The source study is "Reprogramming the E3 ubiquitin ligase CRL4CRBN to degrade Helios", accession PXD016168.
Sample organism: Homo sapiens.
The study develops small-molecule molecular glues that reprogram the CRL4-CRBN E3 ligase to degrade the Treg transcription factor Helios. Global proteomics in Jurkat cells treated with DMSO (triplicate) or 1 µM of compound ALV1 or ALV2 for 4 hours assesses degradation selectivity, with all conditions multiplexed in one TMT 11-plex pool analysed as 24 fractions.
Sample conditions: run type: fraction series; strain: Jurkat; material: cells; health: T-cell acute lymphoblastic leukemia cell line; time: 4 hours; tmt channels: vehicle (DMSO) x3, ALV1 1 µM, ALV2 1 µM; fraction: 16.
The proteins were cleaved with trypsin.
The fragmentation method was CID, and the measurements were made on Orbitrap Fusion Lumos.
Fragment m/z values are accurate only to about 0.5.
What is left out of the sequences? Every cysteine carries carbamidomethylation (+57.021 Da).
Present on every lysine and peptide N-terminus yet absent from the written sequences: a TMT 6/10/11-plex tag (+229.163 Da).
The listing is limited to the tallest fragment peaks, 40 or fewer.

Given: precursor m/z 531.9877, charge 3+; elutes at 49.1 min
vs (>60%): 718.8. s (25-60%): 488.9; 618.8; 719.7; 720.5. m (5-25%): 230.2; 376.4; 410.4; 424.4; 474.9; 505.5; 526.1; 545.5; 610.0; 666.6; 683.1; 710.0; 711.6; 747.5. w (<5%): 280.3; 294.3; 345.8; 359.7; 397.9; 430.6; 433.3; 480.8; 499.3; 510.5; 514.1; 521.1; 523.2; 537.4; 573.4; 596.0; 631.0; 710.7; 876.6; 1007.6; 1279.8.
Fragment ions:
376.4: y1
505.5: y2
747.5: y4
876.6: y5
1007.6: y6
294.3: b1++
359.7: b2++
424.4: b3++
488.9: b4++
545.5: b5++
610.0: b6++
526.1: precursor-H2O+++
Call: KMEELEK
Chance of being right: 99%
Modified residues: only the fixed ones; Molecular formula: C62[13C]12H127N12[15N]3O20S; Calculated mass: 1592.9416 Da; Mass error: -0.2 ppm; Explained intensity: 29%; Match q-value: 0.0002; From protein: DNA-directed RNA polymerase III subunit RPC7 (POLR3G, O15318); Protein's organism: Homo sapiens; Observed mass: 1592.941 Da; Stretches of unproven order: none